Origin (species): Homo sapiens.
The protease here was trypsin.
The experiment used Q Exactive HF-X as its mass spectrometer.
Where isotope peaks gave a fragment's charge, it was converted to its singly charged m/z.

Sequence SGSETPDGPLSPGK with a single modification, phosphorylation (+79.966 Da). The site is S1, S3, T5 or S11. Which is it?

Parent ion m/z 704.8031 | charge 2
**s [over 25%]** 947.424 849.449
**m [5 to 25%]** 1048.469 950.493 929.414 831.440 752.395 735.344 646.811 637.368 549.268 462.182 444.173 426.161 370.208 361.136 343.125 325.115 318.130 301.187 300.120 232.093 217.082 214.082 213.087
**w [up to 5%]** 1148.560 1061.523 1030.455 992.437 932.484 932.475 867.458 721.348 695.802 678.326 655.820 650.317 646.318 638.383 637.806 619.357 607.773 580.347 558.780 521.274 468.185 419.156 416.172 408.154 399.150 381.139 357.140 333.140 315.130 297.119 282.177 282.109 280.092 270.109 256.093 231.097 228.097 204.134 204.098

The modified residue is S11: SGSETPDGPLS[Phospho]PGK. Checked against b5 at 462.182, y7 at 735.344 and y9 at 947.424: S11 fits, no fit for T5. For y7 at 735.344, y9 at 947.424 and y10 at 1048.469, S11 gives a match and placement on S3 gives none. The evidence from y7 at 735.344, y9 at 947.424 and y10 at 1048.469 fits S11 and not S1.

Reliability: confident, 99%
Assignments: 204.10 = a3, 204.13 = y2, 213.09 = PD internal, 214.08 = b3-18, 217.08 = SE internal, 231.10 = ET internal, 232.09 = b3, 270.11 = PDG internal, 300.12 = SET-18 internal, 301.19 = y3, 318.13 = SET internal, 333.14 = a4, 343.13 = b4-18, 361.14 = b4, 370.21 = y4-98, 444.17 = b5-18, 462.18 = b5, 468.19 = y4, 580.35 = y6-98, 637.37 = y7-98, 655.82 = prec-98(2+), 678.33 = y6, 695.80 = prec-18(2+), 735.34 = y7, 752.40 = y8-98, 849.45 = y9-98, 929.41 = y9-18, 947.42 = y9, 950.49 = y10-98, 1030.46 = y10-18, 1048.47 = y10